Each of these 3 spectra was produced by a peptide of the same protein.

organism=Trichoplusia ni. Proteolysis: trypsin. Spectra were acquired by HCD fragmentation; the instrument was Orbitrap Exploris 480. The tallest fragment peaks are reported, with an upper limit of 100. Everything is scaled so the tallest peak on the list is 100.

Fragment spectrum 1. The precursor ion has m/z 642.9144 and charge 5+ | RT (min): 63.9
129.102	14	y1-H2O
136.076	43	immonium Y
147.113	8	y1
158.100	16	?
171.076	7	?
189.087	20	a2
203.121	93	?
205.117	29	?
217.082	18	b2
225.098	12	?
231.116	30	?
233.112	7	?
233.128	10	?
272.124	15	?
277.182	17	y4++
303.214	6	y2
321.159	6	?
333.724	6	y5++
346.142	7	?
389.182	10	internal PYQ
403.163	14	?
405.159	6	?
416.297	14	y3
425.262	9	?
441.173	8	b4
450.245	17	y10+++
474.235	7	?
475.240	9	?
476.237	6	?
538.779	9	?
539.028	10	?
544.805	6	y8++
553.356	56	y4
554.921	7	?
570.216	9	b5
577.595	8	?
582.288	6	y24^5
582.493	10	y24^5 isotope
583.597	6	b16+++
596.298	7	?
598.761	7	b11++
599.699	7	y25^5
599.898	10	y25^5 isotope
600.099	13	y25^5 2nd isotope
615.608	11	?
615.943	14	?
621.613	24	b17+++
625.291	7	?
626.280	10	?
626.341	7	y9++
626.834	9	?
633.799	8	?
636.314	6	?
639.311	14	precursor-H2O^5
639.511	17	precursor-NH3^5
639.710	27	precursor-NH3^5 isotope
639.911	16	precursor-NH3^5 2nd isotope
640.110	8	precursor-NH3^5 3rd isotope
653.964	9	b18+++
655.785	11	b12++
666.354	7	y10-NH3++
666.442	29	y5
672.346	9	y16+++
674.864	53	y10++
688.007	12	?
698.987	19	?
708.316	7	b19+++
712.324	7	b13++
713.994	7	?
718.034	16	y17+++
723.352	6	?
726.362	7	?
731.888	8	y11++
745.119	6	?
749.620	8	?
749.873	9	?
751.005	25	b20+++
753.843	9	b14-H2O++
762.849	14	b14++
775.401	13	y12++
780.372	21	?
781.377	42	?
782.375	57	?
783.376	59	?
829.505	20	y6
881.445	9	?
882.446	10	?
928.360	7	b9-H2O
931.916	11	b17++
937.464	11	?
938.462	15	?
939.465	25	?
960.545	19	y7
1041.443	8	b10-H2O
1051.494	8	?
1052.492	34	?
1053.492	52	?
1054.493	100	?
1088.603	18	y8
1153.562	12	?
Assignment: SESHETSTSLHNITHSNPYQMYIHIRK
P(correct): 99%

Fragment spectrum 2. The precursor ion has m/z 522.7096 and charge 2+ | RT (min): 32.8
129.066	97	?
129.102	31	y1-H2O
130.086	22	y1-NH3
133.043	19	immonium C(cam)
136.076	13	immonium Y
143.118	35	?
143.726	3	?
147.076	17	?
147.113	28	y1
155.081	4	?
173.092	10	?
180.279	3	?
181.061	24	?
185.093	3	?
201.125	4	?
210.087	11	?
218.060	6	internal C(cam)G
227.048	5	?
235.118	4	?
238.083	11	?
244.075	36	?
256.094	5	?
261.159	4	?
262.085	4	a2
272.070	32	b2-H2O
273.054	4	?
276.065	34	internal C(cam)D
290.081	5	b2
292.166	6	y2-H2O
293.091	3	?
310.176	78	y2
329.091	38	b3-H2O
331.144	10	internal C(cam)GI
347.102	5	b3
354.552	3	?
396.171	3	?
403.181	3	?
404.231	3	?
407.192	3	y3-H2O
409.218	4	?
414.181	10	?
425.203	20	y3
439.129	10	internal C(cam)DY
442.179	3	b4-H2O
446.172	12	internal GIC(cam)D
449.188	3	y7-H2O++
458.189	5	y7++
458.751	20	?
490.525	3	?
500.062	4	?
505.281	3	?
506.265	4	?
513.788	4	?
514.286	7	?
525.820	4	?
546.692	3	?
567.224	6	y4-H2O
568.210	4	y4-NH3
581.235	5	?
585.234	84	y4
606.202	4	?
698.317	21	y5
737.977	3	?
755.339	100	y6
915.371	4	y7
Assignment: EC(cam)GIC(cam)DYK
P(correct): 99%

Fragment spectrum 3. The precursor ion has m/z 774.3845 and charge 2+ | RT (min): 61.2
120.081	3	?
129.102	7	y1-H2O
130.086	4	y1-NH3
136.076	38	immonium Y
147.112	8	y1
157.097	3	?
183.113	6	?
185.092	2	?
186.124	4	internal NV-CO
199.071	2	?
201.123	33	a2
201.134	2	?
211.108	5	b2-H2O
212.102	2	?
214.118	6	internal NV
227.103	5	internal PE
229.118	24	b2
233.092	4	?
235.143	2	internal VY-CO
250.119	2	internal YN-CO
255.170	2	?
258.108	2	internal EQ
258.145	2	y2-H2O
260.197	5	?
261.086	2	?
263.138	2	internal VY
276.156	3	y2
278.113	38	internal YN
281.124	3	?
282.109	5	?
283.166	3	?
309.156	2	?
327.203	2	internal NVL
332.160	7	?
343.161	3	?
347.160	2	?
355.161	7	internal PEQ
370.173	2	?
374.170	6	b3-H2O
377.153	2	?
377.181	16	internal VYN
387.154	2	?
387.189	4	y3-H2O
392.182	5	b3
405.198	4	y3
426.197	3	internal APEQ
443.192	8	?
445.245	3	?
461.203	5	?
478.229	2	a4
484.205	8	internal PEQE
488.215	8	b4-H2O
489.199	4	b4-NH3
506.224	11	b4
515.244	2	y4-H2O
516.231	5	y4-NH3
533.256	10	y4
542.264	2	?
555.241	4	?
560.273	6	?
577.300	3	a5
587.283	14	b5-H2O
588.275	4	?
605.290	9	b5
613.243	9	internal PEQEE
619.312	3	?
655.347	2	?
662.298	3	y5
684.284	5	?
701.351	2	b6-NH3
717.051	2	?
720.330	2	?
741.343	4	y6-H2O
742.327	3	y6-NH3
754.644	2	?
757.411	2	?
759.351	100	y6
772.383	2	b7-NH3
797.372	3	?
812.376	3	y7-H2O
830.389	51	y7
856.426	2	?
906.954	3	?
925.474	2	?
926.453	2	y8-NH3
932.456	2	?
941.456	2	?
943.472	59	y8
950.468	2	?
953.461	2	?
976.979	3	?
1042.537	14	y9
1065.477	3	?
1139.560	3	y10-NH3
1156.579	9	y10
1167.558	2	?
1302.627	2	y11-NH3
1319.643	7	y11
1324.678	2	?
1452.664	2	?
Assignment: EVYNVLAPEQEEK
P(correct): 99%

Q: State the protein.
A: Ankyrin repeat domain-containing protein 11 isoform X1 (LOC113494010, A0A7E5VHW3).

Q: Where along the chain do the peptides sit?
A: SESHETSTSLHNITHSNPYQMYIHIRK (589-615), EVYNVLAPEQEEK (728-740), ECGICDYK (796-803).

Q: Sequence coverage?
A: 48 of 825 residues, which is 6%.